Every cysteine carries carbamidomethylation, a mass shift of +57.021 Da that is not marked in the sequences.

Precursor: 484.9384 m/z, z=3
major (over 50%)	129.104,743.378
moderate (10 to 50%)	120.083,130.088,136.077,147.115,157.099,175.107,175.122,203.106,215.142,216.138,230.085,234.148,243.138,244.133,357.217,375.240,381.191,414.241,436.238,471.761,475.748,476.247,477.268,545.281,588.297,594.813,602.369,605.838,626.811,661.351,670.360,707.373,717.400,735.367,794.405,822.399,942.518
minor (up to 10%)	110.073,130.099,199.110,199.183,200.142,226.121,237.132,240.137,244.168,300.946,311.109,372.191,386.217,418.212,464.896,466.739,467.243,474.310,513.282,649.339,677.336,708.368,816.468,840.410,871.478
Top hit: IEKEHVDQVVTR 0.99
Elemental formula: C62H105N19O21; Calculated mass: 1451.7732 Da; Error: +13.8 ppm; Matched intensity: 19%; Bond coverage: 9 of 11; Organism: Carnobacterium maltaromaticum; Observed mass: 1451.793 Da; Order taken from the database: K3-E4, V10-T11
Peak identities:
* 175.122 = y1
* 375.240 = y3
* 474.310 = y4
* 602.369 = y5
* 717.400 = y6
* 816.468 = y7
* 477.268 = y8++
* 605.838 = y10++
* 670.360 = y11++
* 243.138 = b2
* 661.351 = y11-H2O++
* 215.142 = a2
* 110.073 = Imm-H
Probable second peptide in the scan: RYPNGFSK/2 at m/z 484.76, with y1 147.115, y2 234.148, b5 588.297, y6 649.339, b6 735.367, b7 822.399

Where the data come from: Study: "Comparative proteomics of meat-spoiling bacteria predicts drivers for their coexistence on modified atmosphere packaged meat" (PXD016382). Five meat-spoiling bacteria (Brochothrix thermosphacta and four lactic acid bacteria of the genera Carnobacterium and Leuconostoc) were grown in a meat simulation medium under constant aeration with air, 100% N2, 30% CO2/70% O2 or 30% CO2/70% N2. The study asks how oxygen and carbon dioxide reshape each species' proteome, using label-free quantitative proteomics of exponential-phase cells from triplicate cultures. Cells lysed in 8 M urea by bead beating, reduced (DTT), alkylated (chloroacetamide), trypsin digested, desalted; nanoLC C18 50 min gradient on Q Exactive HF-X, DDA, HCD, positive mode, label-free quantification. Conditions of this sample: material: bacterial cells; medium: meat simulation medium; time: exponential growth phase. Enzyme: trypsin. For these measurements the instrument was Q Exactive HF-X and fragmentation was done by HCD.